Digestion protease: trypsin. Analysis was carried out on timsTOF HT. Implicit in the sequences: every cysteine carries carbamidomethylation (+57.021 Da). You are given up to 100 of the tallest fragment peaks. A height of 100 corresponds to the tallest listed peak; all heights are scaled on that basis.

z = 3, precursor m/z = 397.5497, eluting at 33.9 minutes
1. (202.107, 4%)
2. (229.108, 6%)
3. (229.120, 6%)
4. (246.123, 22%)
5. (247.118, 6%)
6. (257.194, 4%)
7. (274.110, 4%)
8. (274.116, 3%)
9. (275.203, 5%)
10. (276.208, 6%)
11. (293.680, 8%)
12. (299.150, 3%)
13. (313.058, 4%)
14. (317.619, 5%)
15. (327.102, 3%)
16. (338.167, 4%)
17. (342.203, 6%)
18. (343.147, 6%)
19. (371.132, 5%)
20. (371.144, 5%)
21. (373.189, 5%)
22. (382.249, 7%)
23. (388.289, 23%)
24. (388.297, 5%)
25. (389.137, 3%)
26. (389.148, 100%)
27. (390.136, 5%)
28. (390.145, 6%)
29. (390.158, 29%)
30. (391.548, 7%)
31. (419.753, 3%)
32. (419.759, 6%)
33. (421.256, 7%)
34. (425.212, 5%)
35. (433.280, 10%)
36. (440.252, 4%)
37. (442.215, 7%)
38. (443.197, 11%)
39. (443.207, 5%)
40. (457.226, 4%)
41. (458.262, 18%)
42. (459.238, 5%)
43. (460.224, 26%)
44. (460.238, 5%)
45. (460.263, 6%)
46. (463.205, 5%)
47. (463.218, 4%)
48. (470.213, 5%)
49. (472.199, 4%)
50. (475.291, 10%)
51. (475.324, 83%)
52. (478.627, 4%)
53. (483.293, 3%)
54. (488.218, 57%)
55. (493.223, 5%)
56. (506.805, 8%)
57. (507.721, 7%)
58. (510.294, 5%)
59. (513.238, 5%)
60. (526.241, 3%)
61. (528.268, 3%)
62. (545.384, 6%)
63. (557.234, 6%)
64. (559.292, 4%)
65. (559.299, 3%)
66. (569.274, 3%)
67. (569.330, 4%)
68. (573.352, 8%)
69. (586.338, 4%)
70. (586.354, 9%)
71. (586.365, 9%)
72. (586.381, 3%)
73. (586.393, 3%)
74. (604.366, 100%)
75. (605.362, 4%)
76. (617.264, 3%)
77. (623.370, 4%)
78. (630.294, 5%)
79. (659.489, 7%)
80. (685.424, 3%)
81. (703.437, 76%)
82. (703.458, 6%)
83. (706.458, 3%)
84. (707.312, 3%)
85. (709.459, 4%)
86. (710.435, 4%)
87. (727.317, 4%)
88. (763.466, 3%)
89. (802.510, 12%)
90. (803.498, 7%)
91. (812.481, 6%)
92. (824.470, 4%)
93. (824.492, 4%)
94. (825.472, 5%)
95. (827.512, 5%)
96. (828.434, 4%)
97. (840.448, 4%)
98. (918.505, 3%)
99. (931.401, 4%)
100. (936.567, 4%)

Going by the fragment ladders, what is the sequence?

With m/z 397.5497 and charge 3+, the precursor has a neutral mass of 1189.627 Da.

y ladder (C-terminus first), start = water + proton (19.018):
y2 275.203: +256.185 = tentatively K + K
y3 388.289: +113.086 = L/I
y4 475.324: +87.035 = S
y5 604.366: +129.042 = E
y6 703.437: +99.071 = V
y7 802.510: +99.073 = V
How far from the last y ion to MH+? 388.12 = a stretch of undetermined residues

b series, N-terminal end first, starting from the mass of a proton (1.007):
b? 389.148: +388.141 = a stretch of undetermined residues
b? 488.218: +99.070 = V

These singly charged ions give only part of the sequence: <gap 388.141>VVESL<gap 256.185>. Read L as L or I.

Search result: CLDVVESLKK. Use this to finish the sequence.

388.141 Da is C[Carbamidomethyl]LD, whose residues add up to 388.142.
256.185 Da is KK, whose residues add up to 256.190.
Total: 1189.638 Da calculated, 1189.627 Da from the precursor.

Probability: 99%
Explained peaks:
- 275.20: y2
- 388.29: y3
- 475.32: y4
- 604.37: y5
- 703.44: y6
- 802.51: y7
- 389.15: b3
- 488.22: b4
- 586.35: y5-H2O
- 293.68: y5-H2O 2+
- 685.42: y6-H2O
- 506.81: y9-H2O 2+
- 371.14: b3-H2O
- 470.21: b4-H2O
- 569.27: b5-H2O
- 246.12: a2
- 460.22: a4
- 391.55: precursor-H2O 3+
- 229.12: int LD
- 458.26: int ESLK